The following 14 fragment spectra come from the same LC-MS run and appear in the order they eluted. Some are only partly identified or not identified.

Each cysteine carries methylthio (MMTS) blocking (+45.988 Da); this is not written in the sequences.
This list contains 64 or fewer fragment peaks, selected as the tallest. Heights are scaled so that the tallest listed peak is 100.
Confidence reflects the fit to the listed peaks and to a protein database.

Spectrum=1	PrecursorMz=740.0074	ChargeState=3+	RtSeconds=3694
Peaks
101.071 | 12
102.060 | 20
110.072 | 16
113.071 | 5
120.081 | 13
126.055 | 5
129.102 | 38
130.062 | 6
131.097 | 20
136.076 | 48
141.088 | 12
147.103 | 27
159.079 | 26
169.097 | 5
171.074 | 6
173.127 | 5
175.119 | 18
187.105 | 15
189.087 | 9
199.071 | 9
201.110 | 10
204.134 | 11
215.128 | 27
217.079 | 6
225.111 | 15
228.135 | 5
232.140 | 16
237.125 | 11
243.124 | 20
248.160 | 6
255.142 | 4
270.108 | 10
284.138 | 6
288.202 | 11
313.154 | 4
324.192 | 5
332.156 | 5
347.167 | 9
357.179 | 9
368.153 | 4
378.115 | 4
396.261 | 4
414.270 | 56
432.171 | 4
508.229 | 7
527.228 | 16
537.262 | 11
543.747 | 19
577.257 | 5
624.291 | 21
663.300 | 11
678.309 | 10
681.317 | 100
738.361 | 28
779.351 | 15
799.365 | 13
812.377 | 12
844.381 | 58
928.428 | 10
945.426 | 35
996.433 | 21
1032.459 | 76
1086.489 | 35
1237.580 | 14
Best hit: ASEGSKPWQDVSTYGSSSTSR selected as M+1
Assignment confidence: 99%
Fragment ions: 101.071: imm. Q, 136.076: imm. Y, 159.079: b2, 175.119: y1, 189.087: int. ST, 270.108: b3-H2O, 284.138: int. PW, 332.156: y7-H2O 2+, 432.171: b5, 527.228: int. PWQD, 537.262: y5, 543.747: b10 2+, 624.291: y6, 663.300: y7-H2O, 678.309: b13-H2O 2+, 681.317: y7, 844.381: y8, 928.428: y17-NH3 2+, 945.426: y9, 1032.459: y10, 1086.489: b10

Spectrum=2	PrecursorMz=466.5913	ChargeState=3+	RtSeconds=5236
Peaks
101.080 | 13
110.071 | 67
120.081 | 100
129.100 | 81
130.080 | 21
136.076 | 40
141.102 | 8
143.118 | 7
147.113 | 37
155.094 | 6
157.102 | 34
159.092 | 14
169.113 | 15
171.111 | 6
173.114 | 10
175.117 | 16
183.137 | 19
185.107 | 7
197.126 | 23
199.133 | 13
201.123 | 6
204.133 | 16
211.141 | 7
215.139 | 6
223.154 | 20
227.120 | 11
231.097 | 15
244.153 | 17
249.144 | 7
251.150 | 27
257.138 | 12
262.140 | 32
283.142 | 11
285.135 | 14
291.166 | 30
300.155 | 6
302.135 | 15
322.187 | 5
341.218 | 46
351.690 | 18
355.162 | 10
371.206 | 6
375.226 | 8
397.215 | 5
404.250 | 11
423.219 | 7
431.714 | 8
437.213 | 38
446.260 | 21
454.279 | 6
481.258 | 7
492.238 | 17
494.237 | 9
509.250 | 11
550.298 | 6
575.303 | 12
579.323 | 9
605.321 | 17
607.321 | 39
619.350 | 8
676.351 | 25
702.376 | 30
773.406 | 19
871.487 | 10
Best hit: HLADLGLTEAIDK selected as M+2
Assignment confidence: 99%
From protein: Serpin H1 (SERPINH1, P13731)
Fragment ions: 110.071: imm. H, 147.113: y1, 223.154: a2, 251.150: b2, 262.140: y2, 300.155: int. LAD, 302.135: int. TEA, 322.187: b3, 375.226: y3, 437.213: b4, 446.260: y4, 550.298: b5, 575.303: y5, 579.323: a6, 607.321: b6, 676.351: y6

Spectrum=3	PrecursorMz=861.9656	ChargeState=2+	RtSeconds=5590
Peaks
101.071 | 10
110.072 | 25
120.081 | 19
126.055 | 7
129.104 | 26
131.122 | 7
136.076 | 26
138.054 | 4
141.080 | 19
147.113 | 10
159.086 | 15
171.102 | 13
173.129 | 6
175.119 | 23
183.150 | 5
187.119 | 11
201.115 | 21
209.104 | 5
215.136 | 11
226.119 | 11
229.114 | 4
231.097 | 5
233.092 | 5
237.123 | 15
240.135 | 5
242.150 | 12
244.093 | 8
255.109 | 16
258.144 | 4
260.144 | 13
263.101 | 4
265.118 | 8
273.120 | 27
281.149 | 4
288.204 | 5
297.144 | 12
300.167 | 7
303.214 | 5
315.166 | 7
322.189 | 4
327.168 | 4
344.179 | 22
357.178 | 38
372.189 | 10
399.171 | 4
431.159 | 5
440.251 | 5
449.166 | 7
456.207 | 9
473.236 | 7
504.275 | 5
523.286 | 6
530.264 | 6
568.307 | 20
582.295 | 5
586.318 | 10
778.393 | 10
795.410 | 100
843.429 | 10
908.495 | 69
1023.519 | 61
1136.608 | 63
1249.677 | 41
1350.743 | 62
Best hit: GTNVTLIDLPGHESLR selected as M+1
Assignment confidence: 99%
Fragment ions: 110.072: imm. H, 175.119: y1, 255.109: b3-H2O, 273.120: b3, 288.204: y2, 315.166: int. TNV, 372.189: b4, 456.207: b5-NH3, 473.236: b5, 504.275: y4, 568.307: b6-H2O, 586.318: b6, 778.393: y7-NH3, 795.410: y7, 908.495: y8, 1023.519: y9, 1136.608: y10, 1249.677: y11, 1350.743: y12

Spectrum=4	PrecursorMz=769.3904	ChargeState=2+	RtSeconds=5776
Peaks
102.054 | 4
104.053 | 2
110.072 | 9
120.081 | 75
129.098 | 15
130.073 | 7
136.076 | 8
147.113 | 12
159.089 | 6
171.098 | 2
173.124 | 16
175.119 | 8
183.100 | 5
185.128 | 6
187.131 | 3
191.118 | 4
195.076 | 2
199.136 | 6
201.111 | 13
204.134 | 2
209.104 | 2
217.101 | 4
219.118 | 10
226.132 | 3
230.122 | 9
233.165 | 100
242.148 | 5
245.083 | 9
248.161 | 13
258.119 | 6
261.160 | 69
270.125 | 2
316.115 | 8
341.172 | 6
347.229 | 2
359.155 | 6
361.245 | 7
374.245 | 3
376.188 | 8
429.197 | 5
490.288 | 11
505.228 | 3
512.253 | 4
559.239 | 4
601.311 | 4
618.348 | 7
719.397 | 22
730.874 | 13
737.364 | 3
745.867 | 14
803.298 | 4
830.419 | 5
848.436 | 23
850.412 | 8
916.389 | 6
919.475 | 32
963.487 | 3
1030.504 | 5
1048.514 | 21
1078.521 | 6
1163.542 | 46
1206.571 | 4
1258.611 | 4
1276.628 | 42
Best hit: LFLDEAETQEITK selected as M+1
Assignment confidence: 99%
From protein: Isoleucine--tRNA ligase, cytoplasmic (IARS, A0A8V1AAK5)
Fragment ions: 102.054: imm. E, 120.081: imm. F, 147.113: y1, 233.165: a2, 248.161: y2, 261.160: b2, 316.115: int. DEA, 359.155: int. ETQ, 361.245: y3, 374.245: b3, 376.188: int. FLD, 429.197: int. LDEA, 490.288: y4, 505.228: int. FLDE, 618.348: y5, 719.397: y6, 830.419: y7-H2O, 848.436: y7, 919.475: y8, 1030.504: y9-H2O, 1048.514: y9, 1163.542: y10, 1258.611: y11-H2O, 1276.628: y11

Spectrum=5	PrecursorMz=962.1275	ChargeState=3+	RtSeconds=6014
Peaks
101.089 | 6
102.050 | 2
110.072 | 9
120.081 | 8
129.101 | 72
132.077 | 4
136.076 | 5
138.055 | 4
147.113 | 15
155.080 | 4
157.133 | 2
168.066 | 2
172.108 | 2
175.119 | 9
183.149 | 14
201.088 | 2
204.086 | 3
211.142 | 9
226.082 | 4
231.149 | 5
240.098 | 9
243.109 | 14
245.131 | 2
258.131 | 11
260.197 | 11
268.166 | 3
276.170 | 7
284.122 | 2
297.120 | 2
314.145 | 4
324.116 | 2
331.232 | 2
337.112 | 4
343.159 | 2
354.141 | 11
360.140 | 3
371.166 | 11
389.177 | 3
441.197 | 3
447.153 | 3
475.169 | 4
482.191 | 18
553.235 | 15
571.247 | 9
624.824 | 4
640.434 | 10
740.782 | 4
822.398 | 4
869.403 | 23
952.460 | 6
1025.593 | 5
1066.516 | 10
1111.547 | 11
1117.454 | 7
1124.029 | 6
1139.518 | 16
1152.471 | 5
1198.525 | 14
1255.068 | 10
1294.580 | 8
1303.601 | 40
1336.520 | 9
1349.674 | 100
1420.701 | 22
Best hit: KFPLCDGSHTQHNDETGDNVGPLIIK selected as M+3
Assignment confidence: 90%
From protein: CDGSH iron-sulfur domain-containing protein 2 (CISD1, A0A8V0Y8V8)
Fragment ions: 110.072: imm. H, 120.081: imm. F, 129.101: y1-H2O, 147.113: y1, 260.197: y2, 268.166: int. GPL, 276.170: b2, 360.140: int. PLC, 475.169: int. PLCD, 640.434: y6, 869.403: y24 3+, 1025.593: y10, 1066.516: y20 2+, 1124.029: y21 2+, 1198.525: b22 2+, 1255.068: b23 2+, 1294.580: y24-H2O 2+, 1303.601: y24 2+

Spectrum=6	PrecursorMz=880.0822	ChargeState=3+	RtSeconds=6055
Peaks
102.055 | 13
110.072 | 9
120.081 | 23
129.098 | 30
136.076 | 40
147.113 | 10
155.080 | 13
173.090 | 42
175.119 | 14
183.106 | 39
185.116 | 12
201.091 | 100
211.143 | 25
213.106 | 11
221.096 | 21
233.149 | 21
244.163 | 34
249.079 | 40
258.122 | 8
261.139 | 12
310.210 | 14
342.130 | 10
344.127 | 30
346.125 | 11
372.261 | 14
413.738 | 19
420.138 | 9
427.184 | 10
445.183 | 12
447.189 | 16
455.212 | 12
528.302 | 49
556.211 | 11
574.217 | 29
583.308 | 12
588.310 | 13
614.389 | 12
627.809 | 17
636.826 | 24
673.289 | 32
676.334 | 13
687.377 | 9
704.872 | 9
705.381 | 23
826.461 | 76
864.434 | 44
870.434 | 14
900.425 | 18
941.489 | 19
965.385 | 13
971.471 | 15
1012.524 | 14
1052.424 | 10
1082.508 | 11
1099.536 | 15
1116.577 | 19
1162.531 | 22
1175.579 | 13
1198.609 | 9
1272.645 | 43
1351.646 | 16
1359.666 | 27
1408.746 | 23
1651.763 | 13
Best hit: EALPMDTEVYESPYADPDEIKPK selected as M+1
Assignment confidence: 99%
From protein: Tyrosine-protein kinase SYK (SYK, F1N9Y5)
Fragment ions: 102.055: a1, 136.076: imm. Y, 147.113: y1, 173.090: a2, 244.163: y2, 342.130: int. PDE, 344.127: int. PMD, 346.125: int. DTE, 372.261: y3, 413.738: y7 2+, 447.189: int. PYAD, 455.212: int. PDEI, 574.217: int. PMDTE, 583.308: int. PDEIK, 588.310: y10 2+, 614.389: y5, 636.826: y11 2+, 826.461: y7, 941.489: y8, 1012.524: y9, 1162.531: y20 2+, 1175.579: y10, 1272.645: y11, 1359.666: y12, 1651.763: y14

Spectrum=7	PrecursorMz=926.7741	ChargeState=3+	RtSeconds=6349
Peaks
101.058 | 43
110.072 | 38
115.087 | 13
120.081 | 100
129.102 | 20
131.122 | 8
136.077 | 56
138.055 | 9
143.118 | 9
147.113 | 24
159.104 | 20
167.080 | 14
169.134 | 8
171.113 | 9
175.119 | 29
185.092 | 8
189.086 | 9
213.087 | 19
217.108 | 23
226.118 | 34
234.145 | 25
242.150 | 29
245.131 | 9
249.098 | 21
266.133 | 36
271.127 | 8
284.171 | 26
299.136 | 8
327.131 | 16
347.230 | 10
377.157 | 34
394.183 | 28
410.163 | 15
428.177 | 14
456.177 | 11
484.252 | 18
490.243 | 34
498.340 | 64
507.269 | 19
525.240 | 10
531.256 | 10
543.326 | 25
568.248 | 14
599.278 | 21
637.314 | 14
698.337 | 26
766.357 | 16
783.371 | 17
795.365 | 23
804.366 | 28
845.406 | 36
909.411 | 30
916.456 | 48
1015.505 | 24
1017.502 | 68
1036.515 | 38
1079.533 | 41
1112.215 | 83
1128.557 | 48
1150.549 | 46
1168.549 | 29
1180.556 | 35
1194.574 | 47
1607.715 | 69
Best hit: QHQIFEGSLQPDNTYTAFVDAEHK selected as M+3
Assignment confidence: 99%
Fragment ions: 110.072: imm. H, 120.081: imm. F, 129.102: y1-H2O, 136.077: imm. Y, 147.113: y1, 185.092: int. PD-CO, 213.087: int. PD, 226.118: int. QP, 242.150: int. QI, 245.131: b4-H2O 2+, 249.098: b2-NH3, 284.171: y2, 327.131: int. PDN, 377.157: b3-NH3, 394.183: b3, 428.177: int. PDNT, 484.252: y4, 490.243: b4-NH3, 507.269: b4, 599.278: y5, 637.314: b5-NH3, 698.337: y6, 766.357: b6-NH3, 783.371: b6, 795.365: y14-H2O 2+, 804.366: y14 2+, 845.406: y7, 909.411: b8-H2O, 916.456: y8, 1017.502: y9, 1150.549: b10-H2O, 1180.556: y10, 1607.715: y14

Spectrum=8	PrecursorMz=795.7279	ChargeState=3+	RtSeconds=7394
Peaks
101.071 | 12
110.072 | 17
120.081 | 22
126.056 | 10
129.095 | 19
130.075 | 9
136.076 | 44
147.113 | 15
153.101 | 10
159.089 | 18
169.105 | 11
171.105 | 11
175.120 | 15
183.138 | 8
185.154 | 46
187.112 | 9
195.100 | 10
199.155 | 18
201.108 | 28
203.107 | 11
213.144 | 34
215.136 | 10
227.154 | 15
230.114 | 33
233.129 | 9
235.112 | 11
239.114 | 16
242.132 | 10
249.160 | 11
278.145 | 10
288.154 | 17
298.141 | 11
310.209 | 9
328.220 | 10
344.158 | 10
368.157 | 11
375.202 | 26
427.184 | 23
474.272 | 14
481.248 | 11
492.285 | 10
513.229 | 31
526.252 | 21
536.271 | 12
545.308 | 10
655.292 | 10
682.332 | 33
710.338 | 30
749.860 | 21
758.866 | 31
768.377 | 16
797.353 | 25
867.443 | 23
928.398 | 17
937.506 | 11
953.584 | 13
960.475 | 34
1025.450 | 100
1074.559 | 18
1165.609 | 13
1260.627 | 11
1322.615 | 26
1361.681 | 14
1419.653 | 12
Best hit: VIEPAEEVPPPTVPMDYSWAR selected as M+2
Assignment confidence: 90%
Fragment ions: 136.076: imm. Y, 175.120: y1, 298.141: int. EPA, 427.184: int. EPAE, 492.285: b5-H2O, 513.229: y8 2+, 526.252: int. PAEEV, 682.332: y5, 710.338: y12 2+, 749.860: y13-H2O 2+, 758.866: y13 2+, 768.377: b7, 797.353: y6, 867.443: b8, 928.398: y7, 1025.450: y8, 1322.615: y11

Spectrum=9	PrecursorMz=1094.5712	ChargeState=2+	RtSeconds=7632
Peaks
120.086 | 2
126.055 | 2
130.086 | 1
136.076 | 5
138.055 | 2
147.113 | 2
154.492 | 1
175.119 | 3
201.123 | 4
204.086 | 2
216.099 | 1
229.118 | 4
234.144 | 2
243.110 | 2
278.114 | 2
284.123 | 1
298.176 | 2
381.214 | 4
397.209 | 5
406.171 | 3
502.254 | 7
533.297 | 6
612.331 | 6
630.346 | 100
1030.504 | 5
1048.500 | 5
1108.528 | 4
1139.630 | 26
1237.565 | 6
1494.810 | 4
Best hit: EVIGMYNQLPEGLIPPTTSK selected as M+1
Assignment confidence: 90%
From protein: Beta-galactosidase (GLB1, A0A8V0Z0Z6)
Fragment ions: 130.086: y1-NH3, 136.076: imm. Y, 147.113: y1, 201.123: a2, 229.118: b2, 234.144: y2, 243.110: int. NQ, 278.114: int. YN, 284.123: int. PEG, 381.214: b4-H2O, 397.209: int. LPEG, 406.171: int. YNQ, 533.297: y5, 612.331: y6-H2O, 630.346: y6, 1030.504: b9-H2O, 1048.500: b9, 1139.630: y11, 1494.810: y14

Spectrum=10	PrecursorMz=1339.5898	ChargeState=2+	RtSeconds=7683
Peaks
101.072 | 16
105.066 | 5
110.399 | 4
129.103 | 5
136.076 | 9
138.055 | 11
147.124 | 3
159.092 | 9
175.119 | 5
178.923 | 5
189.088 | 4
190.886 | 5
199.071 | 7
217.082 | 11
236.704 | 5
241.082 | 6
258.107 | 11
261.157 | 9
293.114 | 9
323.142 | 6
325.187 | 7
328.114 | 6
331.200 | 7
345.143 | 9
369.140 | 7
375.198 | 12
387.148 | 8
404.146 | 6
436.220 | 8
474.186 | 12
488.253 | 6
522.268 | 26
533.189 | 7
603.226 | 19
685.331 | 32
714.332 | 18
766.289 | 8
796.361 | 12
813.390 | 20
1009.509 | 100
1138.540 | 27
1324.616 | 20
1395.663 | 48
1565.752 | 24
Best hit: SEQEEYESEGIAWEPVQYFNNK selected as M+2
Assignment confidence: 99%
From protein: Unconventional myosin-Ic (MYO1C, Q5ZLA6)
Fragment ions: 101.072: imm. Q, 129.103: y1-H2O, 136.076: imm. Y, 159.092: imm. W, 189.088: a2, 199.071: b2-H2O, 217.082: b2, 258.107: int. EQ, 261.157: y2, 293.114: int. EY, 325.187: int. PVQ, 328.114: b3-NH3, 345.143: b3, 369.140: int. EQE-H2O, 375.198: y3, 387.148: int. EQE, 474.186: b4, 488.253: int. PVQY, 522.268: y4, 603.226: b5, 685.331: y5, 766.289: b6, 796.361: y6-NH3, 813.390: y6, 1009.509: y8, 1138.540: y9, 1324.616: y10, 1395.663: y11

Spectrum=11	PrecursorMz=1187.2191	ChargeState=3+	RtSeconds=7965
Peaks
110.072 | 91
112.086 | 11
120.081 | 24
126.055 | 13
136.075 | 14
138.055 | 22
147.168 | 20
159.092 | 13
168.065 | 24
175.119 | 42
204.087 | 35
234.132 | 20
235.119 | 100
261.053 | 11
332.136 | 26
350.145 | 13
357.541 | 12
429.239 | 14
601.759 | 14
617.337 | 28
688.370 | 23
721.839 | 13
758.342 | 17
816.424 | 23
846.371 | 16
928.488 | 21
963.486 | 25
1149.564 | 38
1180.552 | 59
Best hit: HPN[Deamidated]GSQETIMLNHTFNESQIEWFQAGSALNR selected as M+2
Assignment confidence: 80%
Fragment ions: 110.072: imm. H, 112.086: imm. R-NH3, 120.081: imm. F, 159.092: imm. W, 175.119: y1, 204.087: b4 2+, 235.119: b2, 332.136: b3-H2O, 350.145: b3, 617.337: y6, 688.370: y7, 721.839: b13-H2O 2+, 816.424: y8, 846.371: b15-NH3 2+, 963.486: y9, 1149.564: y10, 1180.552: parent-H2O 3+

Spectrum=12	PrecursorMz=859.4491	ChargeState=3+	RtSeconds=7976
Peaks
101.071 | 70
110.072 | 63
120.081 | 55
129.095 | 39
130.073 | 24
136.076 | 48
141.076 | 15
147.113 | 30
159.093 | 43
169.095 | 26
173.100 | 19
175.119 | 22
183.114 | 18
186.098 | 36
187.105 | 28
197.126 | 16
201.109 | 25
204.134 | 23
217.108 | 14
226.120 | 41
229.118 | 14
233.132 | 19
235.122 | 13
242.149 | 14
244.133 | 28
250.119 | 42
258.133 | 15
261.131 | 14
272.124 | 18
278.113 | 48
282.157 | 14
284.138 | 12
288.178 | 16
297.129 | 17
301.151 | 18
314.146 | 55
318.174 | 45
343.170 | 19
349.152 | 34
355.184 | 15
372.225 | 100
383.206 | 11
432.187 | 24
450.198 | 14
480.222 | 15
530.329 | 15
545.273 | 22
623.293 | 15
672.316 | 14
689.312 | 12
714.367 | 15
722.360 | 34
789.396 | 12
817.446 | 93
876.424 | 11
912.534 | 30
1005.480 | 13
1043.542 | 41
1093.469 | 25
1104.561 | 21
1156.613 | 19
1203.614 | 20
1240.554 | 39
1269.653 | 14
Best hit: NAQLTDALDPPHQYVPWVVINGK selected as M+1
Assignment confidence: 90%
Fragment ions: 101.071: imm. Q, 110.072: imm. H, 136.076: imm. Y, 147.113: y1, 159.093: imm. W, 187.105: y2-NH3, 204.134: y2, 301.151: y3-NH3, 314.146: b3, 318.174: y3, 383.206: int. VPW, 530.329: y5, 623.293: int. PPHQY, 722.360: int. PPHQYV, 817.446: y14 2+, 912.534: y8

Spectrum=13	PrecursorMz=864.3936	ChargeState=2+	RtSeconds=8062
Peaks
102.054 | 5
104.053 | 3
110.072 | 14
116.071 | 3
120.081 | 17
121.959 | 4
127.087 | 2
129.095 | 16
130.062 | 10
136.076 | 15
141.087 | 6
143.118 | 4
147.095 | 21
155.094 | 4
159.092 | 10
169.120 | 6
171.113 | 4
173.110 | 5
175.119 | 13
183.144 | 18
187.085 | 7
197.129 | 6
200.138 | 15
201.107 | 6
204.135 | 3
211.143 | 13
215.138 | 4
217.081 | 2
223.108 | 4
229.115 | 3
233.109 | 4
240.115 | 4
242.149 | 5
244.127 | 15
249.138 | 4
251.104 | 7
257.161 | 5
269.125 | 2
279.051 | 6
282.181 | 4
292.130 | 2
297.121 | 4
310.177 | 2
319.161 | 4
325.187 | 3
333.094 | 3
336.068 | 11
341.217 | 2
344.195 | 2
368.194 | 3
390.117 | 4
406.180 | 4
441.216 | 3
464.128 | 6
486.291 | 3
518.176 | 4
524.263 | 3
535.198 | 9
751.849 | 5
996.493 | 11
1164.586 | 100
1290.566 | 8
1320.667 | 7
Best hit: CEGAGVPAPVFEWYR selected as M+1
Assignment confidence: 99%
From protein: Neuronal growth regulator 1 (NEGR1, Q9W6V2)
Fragment ions: 102.054: imm. E, 120.081: imm. F, 136.076: imm. Y, 159.092: imm. W, 175.119: y1, 279.051: b2, 325.187: int. AGVP, 336.068: b3, 344.195: int. PVF, 464.128: b5, 524.263: y3, 996.493: y7, 1164.586: y9, 1320.667: y11

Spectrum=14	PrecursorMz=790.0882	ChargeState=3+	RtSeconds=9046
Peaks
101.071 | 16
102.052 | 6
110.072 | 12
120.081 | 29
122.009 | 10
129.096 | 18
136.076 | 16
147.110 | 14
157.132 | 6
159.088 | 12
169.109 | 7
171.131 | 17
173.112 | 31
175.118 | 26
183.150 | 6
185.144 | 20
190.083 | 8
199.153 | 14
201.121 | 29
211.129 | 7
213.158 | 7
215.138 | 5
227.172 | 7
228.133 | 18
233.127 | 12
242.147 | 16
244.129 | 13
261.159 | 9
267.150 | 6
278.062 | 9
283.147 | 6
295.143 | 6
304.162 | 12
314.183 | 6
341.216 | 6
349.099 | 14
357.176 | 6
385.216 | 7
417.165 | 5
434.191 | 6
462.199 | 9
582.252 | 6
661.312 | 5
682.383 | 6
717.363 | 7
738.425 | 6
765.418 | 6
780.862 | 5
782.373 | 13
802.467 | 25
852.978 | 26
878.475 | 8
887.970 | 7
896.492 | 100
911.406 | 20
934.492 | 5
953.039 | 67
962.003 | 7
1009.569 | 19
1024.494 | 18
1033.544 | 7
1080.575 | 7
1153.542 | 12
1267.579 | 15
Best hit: GACALLSTQLNALLGERPVTHR selected as M+2
Assignment confidence: 90%
From protein: Macrophage-capping protein (CAPG, A0A8V0ZG34)
Fragment ions: 101.071: a2, 110.072: imm. H, 175.118: y1, 278.062: b3, 349.099: b4, 738.425: y13 2+, 852.978: y15 2+, 896.492: y16 2+, 953.039: y17 2+, 1009.569: y18 2+

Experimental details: The sample was sourced from Gallus gallus. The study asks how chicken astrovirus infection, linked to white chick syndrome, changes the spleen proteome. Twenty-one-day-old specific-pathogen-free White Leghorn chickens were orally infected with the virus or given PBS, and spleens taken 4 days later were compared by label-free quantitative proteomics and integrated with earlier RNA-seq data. Sample details: strain: specific-pathogen-free White Leghorn; material: spleen; time: 4 days post-infection. The sample was digested using trypsin. Instrument | Q Exactive.